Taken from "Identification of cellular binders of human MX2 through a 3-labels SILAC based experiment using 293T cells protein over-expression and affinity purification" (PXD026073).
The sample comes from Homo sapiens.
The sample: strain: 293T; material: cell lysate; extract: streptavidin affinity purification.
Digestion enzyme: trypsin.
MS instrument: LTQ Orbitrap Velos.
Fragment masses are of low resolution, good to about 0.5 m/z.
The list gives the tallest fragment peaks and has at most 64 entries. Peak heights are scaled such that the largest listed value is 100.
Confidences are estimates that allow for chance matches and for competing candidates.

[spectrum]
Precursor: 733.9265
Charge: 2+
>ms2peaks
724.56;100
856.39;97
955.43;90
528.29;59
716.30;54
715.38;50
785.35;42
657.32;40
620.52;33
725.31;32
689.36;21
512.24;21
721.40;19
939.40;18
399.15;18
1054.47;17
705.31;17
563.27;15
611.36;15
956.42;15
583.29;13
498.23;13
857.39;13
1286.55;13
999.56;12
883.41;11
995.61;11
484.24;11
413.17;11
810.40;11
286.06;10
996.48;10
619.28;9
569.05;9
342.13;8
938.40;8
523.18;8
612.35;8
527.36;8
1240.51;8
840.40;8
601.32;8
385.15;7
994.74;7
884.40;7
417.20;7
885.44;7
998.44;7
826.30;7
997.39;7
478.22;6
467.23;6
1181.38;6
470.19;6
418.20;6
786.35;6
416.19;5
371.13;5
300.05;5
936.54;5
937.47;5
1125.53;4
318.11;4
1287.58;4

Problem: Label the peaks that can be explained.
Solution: 318.11 = y2 | 528.29 = y4 | 657.32 = y5 | 785.35 = y6 | 856.39 = y7 | 955.43 = y8 | 478.22 = y8++ | 1054.47 = y9 | 1125.53 = y10 | 563.27 = y10++ | 1240.51 = y11 | 620.52 = y11++ | 342.13 = b3 | 413.17 = b4 | 512.24 = b5 | 611.36 = b6 | 810.40 = b8 | 939.40 = b9 | 1286.55 = b12 | 300.05 = y2-H2O | 938.40 = y8-NH3 | 385.15 = a4 | 484.24 = a5 | 583.29 = a6 | 724.56 = prec-H2O++ | 612.35 = b6 isotope | 786.35 = y6 isotope | 857.39 = y7 isotope | 956.42 = y8 isotope | 1287.58 = b12 isotope

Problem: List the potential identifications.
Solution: ILDAVVAQEPLHR(+6)
Conf.: secure

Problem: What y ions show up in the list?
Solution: y2, y4, y5, y6, y7, y8, y9, y10 and y11.